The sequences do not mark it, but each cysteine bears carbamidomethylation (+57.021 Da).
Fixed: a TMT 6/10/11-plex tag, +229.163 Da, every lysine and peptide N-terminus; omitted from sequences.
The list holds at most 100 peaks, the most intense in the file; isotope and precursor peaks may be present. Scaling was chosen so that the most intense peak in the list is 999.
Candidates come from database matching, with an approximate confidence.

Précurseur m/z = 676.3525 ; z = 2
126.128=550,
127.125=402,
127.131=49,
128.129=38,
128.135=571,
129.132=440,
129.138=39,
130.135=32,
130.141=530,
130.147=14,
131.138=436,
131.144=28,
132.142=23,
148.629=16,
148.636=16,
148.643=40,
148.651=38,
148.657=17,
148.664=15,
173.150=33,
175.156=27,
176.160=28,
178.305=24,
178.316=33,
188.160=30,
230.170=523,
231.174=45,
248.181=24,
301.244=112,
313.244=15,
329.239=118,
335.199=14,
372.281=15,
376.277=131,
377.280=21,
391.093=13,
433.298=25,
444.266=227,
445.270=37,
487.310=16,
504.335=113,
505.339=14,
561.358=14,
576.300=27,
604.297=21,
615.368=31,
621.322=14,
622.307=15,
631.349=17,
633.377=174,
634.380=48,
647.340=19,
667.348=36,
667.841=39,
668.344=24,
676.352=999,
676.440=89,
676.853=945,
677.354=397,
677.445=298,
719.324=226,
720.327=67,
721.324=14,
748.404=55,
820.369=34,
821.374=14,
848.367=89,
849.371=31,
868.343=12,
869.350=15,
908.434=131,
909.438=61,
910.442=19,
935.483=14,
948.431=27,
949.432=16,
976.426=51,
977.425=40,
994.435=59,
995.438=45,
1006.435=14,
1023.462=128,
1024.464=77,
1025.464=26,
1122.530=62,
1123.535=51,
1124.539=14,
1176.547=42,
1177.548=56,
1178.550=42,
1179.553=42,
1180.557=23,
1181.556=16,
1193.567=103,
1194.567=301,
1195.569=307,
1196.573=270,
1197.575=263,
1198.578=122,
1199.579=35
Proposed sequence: VDCDEQK (prob. 99%)
Formula: C50[13C]8H96N12[15N]2O20S
Intensity explained: 75%
Bond coverage: 6 of 6
Observed mass: 1350.690 Da
Annotated peaks: reporter at 126.128, reporter at 127.125, reporter at 127.131, reporter at 128.129, reporter at 128.135, reporter at 129.132, reporter at 129.138, reporter at 130.135, reporter at 130.141, reporter at 130.147, reporter at 131.138, reporter at 131.144, reporter 13C at 132.142, intact tag at 230.170, intact tag 13C at 231.174, a1 at 301.244, b1 at 329.239, y1 at 376.277, y1 13C at 377.280, internal DCD at 391.093, b2 at 444.266, b2 13C at 445.270, y2-NH3 at 487.310, y2 at 504.335, y2 13C at 505.339, a3 at 576.300, b3 at 604.297, y3-H2O at 615.368, y3 at 633.377, y3 13C at 634.380, precursor-H2O^2 at 667.348, precursor-NH3^2 at 667.841, precursor-NH3^2 13C at 668.344, precursor^2 at 676.352, precursor^2 13C at 676.853, precursor^2 13C2 at 677.354, b4 at 719.324, b4 13C at 720.327, y4 at 748.404, a5 at 820.369, a5 13C at 821.374, b5 at 848.367, b5 13C at 849.371, y5 at 908.434, y5 13C at 909.438, y5 13C2 at 910.442, a6 at 948.431, a6 13C at 949.432, b6 at 976.426, b6 13C at 977.425, y6-NH3 at 1006.435, y6 at 1023.462, y6 13C at 1024.464, y6 13C2 at 1025.464

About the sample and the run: The sample analysed here came from Arabidopsis thaliana. The sample: strain: Col-4; material: seedlings; genotype: wild type; medium: half-strength Murashige and Skoog, 1% sucrose, agar; fraction: 5. Proteins were proteolysed with trypsin. Instrument: Orbitrap Fusion Lumos (fragmentation by HCD).